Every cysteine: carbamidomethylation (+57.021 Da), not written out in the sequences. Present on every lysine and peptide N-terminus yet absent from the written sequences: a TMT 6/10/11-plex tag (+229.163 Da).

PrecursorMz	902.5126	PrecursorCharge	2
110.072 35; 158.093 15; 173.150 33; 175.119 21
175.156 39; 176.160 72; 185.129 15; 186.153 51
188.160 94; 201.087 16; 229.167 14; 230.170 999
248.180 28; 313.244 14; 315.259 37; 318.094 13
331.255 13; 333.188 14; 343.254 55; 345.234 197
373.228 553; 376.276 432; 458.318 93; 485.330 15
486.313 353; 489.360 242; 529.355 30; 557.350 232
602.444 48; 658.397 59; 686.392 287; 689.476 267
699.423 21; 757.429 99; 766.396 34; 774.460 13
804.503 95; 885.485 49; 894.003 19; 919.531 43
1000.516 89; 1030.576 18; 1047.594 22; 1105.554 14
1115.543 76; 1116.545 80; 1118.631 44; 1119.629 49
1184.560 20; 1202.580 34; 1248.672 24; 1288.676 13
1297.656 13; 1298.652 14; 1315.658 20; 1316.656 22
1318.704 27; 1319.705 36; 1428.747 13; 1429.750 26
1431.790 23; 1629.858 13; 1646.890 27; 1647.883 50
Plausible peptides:
#1 E(me)LAEAQDDSILK (confidence 90%)
Modified residues: methylation on E1
Chemical formula: C73[13C]8H136N16[15N]2O27
Theoretical neutral mass: 1803.0031 Da
Precursor mass error: +4.2 ppm
Bond coverage: 11 of 11
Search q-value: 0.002
Residues the ladder does not order: none
Annotation:
110.072 35 <unknown>; 158.093 15 <unknown>; 173.150 33 <unknown>; 175.119 21 <unknown>
175.156 39 <unknown>; 176.160 72 <unknown>; 185.129 15 <int(LA)>; 186.153 51 <unknown>
188.160 94 <unknown>; 201.087 16 <int(AE)>; 229.167 14 <unknown>; 230.170 999 <tag ion>
248.180 28 <unknown>; 313.244 14 <unknown>; 315.259 37 <unknown>; 318.094 13 <int(DDS)>
331.255 13 <unknown>; 333.188 14 <unknown>; 343.254 55 <unknown>; 345.234 197 <a1>
373.228 553 <b1>; 376.276 432 <y1>; 458.318 93 <a2>; 485.330 15 <unknown>
486.313 353 <b2>; 489.360 242 <y2>; 529.355 30 <a3>; 557.350 232 <b3>
602.444 48 <y3>; 658.397 59 <a4>; 686.392 287 <b4>; 689.476 267 <y4>
699.423 21 <unknown>; 757.429 99 <b5>; 766.396 34 <unknown>; 774.460 13 <unknown>
804.503 95 <y5>; 885.485 49 <b6>; 894.003 19 <precursor-NH3²⁺>; 919.531 43 <y6>
1000.516 89 <b7>; 1030.576 18 <unknown>; 1047.594 22 <y7>; 1105.554 14 <unknown>
1115.543 76 <b8>; 1116.545 80 <b8 13C>; 1118.631 44 <y8>; 1119.629 49 <y8 13C>
1184.560 20 <b9-H2O>; 1202.580 34 <b9>; 1248.672 24 <unknown>; 1288.676 13 <unknown>
1297.656 13 <b10-H2O>; 1298.652 14 <b10-H2O 13C>; 1315.658 20 <b10>; 1316.656 22 <b10 13C>
1318.704 27 <y10>; 1319.705 36 <y10 13C>; 1428.747 13 <b11>; 1429.750 26 <unknown>
1431.790 23 <y11>; 1629.858 13 <unknown>; 1646.890 27 <unknown>; 1647.883 50 <unknown>

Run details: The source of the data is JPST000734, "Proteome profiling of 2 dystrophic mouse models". This one is from Mus musculus. Sample conditions: strain: C57BL/6 background; material: tibialis anterior muscle; health: mixed: healthy and Duchenne muscular dystrophy models; time: 16 weeks of age; multiplexed genotypes: wild type, mdx, mdx52 (3 mice each); fraction: IEF fraction 19. The protease here was trypsin. How were the spectra acquired? On Q Exactive, using HCD.